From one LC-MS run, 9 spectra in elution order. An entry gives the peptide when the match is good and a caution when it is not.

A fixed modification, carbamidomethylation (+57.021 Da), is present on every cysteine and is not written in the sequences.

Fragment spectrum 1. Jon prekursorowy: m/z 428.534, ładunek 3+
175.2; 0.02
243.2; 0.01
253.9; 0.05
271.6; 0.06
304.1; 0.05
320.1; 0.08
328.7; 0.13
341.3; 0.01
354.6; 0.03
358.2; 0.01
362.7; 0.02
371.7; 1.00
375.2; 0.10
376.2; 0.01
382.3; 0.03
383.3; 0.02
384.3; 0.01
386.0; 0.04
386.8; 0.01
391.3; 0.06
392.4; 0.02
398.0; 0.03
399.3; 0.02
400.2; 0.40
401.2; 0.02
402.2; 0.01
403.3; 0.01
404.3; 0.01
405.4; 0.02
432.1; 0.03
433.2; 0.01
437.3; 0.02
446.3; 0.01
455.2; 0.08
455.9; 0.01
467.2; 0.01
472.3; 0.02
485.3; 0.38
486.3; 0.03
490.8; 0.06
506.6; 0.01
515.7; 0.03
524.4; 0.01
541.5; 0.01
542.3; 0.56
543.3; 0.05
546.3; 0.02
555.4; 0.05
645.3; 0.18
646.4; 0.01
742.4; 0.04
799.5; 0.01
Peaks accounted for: none
Hits: unassigned

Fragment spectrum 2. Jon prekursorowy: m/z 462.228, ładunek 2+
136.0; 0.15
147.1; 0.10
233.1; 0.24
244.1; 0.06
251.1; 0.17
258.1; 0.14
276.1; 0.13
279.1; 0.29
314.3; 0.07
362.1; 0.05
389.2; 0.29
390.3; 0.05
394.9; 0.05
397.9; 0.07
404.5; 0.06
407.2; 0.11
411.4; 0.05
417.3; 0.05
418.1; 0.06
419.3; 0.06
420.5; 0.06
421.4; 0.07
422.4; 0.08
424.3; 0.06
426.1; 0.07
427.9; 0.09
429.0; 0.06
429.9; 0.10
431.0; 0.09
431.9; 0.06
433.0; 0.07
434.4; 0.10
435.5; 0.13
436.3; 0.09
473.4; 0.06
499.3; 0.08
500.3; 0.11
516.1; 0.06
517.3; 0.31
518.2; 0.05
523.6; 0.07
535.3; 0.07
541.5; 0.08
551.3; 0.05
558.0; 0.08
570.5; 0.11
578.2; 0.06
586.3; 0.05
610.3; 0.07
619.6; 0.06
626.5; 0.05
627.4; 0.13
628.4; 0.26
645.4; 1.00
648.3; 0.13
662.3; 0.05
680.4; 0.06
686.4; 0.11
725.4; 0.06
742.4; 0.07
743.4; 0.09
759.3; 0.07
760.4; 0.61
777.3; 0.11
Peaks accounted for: y1 +K = 147.1, y2 +E = 276.1, y4 +QL = 517.3, y5 +Q = 645.4, y6 +N(+0.98) = 760.4, b2 +YN(+0.98) = 279.1, b3 +Q = 407.2, b4 +Q = 535.3, b5 +L = 648.3, b6 +E = 777.3, y2-H2O = 258.1, y4-H2O = 499.3, y5-NH3 = 628.4, y6-H2O = 742.4, y6-NH3 = 743.4, b6-H2O = 759.3, a2 = 251.1, b3-H2O or y3 = 389.2
Hits:
1. YN(+0.98)QQLEK, confident, 98%

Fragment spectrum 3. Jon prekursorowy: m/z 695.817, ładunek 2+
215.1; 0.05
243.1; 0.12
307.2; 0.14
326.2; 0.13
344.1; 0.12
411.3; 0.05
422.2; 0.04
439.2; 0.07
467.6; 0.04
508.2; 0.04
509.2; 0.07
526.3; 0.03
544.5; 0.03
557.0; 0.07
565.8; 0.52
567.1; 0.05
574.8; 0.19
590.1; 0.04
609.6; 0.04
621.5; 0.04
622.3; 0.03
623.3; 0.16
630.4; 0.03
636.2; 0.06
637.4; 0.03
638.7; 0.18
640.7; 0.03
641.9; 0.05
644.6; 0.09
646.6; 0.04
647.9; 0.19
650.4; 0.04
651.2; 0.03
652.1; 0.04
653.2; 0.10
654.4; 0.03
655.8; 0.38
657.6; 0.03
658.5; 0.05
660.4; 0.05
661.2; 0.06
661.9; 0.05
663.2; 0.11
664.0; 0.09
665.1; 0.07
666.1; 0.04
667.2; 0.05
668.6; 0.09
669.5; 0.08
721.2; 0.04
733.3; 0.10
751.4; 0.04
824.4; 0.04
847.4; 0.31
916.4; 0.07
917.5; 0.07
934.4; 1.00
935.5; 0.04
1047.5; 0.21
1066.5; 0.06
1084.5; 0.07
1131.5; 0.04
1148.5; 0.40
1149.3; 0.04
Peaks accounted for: none
Hits: unassigned

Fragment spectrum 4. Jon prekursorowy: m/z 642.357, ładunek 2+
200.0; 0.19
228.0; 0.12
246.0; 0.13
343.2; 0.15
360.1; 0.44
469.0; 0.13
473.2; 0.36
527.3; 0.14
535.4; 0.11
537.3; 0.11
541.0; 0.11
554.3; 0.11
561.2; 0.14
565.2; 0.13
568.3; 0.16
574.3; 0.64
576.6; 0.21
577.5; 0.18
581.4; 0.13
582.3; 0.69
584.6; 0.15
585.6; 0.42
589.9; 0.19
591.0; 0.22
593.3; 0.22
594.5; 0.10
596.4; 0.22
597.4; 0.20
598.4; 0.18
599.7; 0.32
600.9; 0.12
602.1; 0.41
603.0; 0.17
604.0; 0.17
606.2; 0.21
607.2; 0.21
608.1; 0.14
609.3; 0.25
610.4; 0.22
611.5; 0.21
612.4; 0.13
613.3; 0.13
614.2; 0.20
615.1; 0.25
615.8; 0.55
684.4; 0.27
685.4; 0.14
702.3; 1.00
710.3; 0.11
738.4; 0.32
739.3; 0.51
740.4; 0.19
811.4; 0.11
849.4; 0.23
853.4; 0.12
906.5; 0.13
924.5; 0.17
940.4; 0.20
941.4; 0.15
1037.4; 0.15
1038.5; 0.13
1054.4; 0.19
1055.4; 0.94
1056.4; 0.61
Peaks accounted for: y2 +AR = 246.0, y3 +N = 360.1, y4 +L = 473.2, y5 +T = 574.3, y6 +Q = 702.3, y10 2+ = 585.6, b5 = 582.3, b6 +Q = 710.3, b7 +T = 811.4, b8 +L = 924.5, y6-H2O = 684.4, b5-NH3 = 565.2, b8-H2O = 906.5, a5 = 554.3, y6-H2O isotope = 685.4
Hits:
1. IET(-18.01)QKQTLNAR, unlikely, 15%
2. IE(-18.01)TQKQTLNAR, unlikely, 15%

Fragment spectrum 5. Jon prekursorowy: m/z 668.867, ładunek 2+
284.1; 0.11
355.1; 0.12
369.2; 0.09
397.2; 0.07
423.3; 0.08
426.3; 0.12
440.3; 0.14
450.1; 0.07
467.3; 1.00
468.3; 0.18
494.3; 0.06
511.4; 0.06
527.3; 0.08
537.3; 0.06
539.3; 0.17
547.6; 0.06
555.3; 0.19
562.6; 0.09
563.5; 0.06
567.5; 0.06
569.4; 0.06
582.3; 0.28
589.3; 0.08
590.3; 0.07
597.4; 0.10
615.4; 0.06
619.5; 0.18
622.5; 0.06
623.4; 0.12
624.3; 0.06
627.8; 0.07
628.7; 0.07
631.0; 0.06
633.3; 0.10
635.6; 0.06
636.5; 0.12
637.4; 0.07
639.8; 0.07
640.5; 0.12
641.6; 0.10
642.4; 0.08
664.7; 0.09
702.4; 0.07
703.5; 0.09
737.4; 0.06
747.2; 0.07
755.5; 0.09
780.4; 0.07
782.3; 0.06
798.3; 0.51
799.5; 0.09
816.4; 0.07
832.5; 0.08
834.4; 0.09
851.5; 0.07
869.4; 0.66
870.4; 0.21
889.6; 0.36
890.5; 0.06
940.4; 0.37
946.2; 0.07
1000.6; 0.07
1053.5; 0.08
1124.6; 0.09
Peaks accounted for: none
Hits: no peptide assigned

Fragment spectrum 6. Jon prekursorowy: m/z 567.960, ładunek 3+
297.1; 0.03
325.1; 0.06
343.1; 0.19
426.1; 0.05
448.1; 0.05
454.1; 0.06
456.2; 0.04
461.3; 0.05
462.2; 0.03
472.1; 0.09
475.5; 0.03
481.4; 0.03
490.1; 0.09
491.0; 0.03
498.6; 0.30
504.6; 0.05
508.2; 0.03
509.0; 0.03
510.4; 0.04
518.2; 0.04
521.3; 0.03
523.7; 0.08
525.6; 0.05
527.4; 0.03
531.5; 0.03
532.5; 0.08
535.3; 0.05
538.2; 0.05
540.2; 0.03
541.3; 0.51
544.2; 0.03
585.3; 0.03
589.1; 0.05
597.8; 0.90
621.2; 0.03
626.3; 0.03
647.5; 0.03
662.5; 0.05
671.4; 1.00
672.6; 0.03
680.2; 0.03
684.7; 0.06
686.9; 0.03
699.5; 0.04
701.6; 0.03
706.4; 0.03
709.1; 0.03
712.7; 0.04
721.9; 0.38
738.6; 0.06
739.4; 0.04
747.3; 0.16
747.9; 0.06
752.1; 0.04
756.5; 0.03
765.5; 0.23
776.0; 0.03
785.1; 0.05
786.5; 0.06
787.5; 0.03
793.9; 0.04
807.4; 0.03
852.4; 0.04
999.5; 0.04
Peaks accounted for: y3 +PVK = 343.1, y4 +I = 456.2, y6 +HI = 706.4, y7 +T = 807.4, y9 2+ +CN = 541.3, y10 2+ +I = 597.8, y11 2+ +F = 671.4, y12 2+ +T = 721.9, y13 2+ +S = 765.5, b5 = 508.2, b6 +I = 621.2, b9 2+ +CNT = 498.6, b5-H2O or b9-H2O 2+ = 490.1
Hits:
1. N(+0.98)GSTFICNTHIIPVK, confident, 99%

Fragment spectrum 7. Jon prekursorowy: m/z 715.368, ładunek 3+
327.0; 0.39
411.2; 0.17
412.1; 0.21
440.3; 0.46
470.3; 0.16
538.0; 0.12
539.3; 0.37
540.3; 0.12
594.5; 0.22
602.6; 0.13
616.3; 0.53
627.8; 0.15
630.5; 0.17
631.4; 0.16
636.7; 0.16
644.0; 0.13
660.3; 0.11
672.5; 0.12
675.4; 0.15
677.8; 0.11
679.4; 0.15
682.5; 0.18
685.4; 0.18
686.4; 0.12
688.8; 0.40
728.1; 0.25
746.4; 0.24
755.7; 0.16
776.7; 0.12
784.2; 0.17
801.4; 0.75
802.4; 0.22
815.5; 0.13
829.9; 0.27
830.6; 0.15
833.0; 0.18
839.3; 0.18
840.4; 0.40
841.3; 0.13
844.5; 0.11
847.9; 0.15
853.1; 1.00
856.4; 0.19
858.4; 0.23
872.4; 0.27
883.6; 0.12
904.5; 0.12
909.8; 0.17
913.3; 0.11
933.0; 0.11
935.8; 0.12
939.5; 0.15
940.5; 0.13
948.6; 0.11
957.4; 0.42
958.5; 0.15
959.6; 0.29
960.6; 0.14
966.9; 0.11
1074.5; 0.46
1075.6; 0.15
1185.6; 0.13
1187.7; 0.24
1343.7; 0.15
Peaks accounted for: y3 +HVR = 411.2, y4 +Q = 539.3, y6 +VY = 801.4, y7 +A = 872.4, y8 +S = 959.6, y9 +D = 1074.5, y9 2+ = 538.0, y10 +L = 1187.7, y10 2+ = 594.5, y11 2+ +V = 644.0, y15 2+ = 853.1, y16 2+ +I = 909.8, y17 2+ +D = 966.9, b3 +QT(-18.01)D = 327.0, b4 +I = 440.3, b8 = 858.4, b9 +V = 957.4, b11 +LD = 1185.6, b13 +SA = 1343.7, b13 2+ = 672.5, b8-H2O = 840.4, b9-H2O = 939.5, b9-H2O 2+ = 470.3, b12-H2O 2+ = 627.8, y5-NH3 or y12-H2O 2+ = 685.4, y4 isotope = 540.3, y6 isotope = 802.4, b8-H2O isotope = 841.3, b9 isotope = 958.5, y8 isotope = 960.6, y9 isotope = 1075.6
Hits:
1. QT(-18.01)DIPYGTVLDSAVYQHVR, likely, 75%
2. QTD(-18.01)IPYGTVLDSAVYQHVR, unlikely, 15%

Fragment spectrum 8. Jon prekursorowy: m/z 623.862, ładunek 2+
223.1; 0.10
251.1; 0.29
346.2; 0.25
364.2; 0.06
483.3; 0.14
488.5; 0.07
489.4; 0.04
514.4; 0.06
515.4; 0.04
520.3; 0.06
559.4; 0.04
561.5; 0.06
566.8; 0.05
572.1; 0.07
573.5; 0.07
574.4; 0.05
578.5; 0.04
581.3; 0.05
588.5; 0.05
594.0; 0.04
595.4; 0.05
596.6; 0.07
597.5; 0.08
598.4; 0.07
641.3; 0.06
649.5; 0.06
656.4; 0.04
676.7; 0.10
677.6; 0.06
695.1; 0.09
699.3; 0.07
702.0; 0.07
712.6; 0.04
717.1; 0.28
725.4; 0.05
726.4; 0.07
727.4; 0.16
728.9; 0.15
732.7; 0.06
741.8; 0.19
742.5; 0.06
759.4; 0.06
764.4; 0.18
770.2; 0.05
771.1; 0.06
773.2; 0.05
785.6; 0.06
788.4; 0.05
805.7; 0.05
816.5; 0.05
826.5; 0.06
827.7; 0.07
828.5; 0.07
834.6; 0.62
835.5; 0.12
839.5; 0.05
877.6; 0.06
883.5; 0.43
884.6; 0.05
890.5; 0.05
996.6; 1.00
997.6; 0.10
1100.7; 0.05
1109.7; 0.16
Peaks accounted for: none
Hits: none found

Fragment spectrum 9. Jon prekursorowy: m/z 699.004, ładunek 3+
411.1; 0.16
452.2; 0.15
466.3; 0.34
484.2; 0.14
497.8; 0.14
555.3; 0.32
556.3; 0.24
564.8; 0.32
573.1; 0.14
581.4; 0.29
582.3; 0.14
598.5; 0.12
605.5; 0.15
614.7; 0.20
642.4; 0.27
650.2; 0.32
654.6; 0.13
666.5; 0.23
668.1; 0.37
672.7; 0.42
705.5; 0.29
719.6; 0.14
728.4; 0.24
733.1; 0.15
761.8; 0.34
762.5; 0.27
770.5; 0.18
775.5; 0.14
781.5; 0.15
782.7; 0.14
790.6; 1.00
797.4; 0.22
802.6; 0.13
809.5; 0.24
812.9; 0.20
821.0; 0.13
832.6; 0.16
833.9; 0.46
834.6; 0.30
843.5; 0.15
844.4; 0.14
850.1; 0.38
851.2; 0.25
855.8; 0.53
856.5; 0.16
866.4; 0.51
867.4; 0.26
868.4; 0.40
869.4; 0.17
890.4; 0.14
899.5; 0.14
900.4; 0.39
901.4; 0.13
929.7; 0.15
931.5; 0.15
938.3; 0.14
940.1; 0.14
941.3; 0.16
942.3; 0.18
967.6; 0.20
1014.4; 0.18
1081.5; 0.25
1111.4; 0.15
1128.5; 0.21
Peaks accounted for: y4 = 452.2, y5 +E = 581.4, y6 +F = 728.4, y7 +D = 843.5, y8 +G = 900.4, y9 +N = 1014.4, y10 +N = 1128.5, y10 2+ = 564.8, y12 2+ +AV = 650.2, y13 2+ +E(-18.01) = 705.5, y14 2+ +I = 761.8, b7 = 797.4, b8 +A = 868.4, b9 +V = 967.6, b11 2+ +NN = 598.5, b5-H2O = 555.3, y5 isotope = 582.3, b8 isotope = 869.4, y8 isotope = 901.4
Hits:
1. TTEQLIE(-18.01)AVNNGDFEAYAK, likely, 70%
2. T(-18.01)TEQLIEAVNNGDFEAYAK, unlikely, 5%
3. TT(-18.01)EQLIEAVNNGDFEAYAK, unlikely, 5%
4. TTE(-18.01)QLIEAVNNGDFEAYAK, unlikely, 5%

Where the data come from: The study's record names Mus musculus and Rattus norvegicus. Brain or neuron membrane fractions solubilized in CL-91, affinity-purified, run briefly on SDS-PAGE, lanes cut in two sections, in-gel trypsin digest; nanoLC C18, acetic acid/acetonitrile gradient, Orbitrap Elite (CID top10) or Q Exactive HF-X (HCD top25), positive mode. Sample details: material: brain membrane fraction; treatment: affinity purification with anti-TAFA1; method: Orbitrap Elite, CID top10. Peptides were generated by digestion with trypsin. Fragmentation = CID. Fragment tolerance: 0.5 m/z.